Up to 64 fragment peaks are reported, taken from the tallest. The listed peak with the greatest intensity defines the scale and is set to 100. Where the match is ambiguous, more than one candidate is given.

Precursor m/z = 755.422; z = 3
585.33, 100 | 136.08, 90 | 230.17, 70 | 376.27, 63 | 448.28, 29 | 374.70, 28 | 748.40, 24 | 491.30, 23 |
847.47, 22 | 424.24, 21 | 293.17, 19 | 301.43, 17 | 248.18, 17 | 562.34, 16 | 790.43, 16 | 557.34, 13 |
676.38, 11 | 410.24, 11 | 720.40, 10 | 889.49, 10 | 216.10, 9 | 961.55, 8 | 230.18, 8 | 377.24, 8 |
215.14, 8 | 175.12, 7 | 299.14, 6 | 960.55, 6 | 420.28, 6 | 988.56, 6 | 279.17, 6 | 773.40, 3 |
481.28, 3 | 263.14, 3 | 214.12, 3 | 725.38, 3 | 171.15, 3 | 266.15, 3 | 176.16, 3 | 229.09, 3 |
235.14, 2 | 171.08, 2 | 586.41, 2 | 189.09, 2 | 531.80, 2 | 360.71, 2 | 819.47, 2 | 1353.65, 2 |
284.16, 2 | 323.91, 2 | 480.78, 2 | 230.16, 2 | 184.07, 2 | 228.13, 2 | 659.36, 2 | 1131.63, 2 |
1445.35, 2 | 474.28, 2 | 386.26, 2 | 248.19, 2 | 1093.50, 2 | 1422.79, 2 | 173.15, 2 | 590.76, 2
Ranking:
  [TMT6plex]-FAHYVITSQVVNNADK[TMT6plex], 99%
Intensity explained: 84% | Bonds covered: 13 of 15 | Source protein: Inter-alpha-trypsin inhibitor heavy chain H1 (Itih1, Q61702) | Location: 63-78 | Taxon: Mus musculus | Precursor neutral mass: 2263.244 Da
Fragment annotation:
136.08  immonium Y
171.08  int. TS-H2O
189.09  int. TS
214.12  int. VN
215.14  int. IT
216.10  int. SQ
228.13  int. QV
229.09  int. NN
230.17  tag ion
235.14  int. YV-CO
263.14  int. YV
293.17  b3²⁺
374.70  b4²⁺
376.27  y1
377.24  b1
420.28  a2
424.24  b5²⁺
448.28  b2
474.28  y2-NH3
480.78  b6²⁺
491.30  y2
557.34  a3
562.34  y3
585.33  b3
659.36  y4-NH3
676.38  y4
720.40  a4
748.40  b4
773.40  y5-NH3
790.43  y5
819.47  a5
847.47  b5
889.49  y6
960.55  b6
988.56  y7

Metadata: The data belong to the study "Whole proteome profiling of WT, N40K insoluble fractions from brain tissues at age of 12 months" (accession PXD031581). Sample species: Mus musculus. Recorded for this sample: run type: fraction series; material: hippocampus; time: 12 months of age; extract: RIPA-insoluble fraction (8 M urea, 2% SDS); tmt mix: wild type and N40K transgenic; fraction: 30. The enzyme used for digestion was trypsin. For these measurements the instrument was Q Exactive HF and fragmentation was done by HCD.